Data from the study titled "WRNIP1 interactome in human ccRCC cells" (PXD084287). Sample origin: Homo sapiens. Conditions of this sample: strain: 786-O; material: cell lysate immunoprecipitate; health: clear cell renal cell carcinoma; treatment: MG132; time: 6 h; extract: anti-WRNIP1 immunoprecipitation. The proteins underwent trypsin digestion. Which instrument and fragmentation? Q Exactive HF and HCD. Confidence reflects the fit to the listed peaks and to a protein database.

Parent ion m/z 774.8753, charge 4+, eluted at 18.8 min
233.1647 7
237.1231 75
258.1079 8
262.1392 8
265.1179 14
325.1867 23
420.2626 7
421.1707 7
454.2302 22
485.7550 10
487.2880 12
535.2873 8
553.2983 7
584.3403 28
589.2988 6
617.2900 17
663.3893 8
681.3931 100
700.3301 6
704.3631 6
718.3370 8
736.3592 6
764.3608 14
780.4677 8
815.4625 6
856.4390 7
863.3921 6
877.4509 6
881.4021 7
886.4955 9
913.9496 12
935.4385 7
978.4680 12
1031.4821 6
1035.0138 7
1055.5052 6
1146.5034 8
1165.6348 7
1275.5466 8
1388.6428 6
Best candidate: unassigned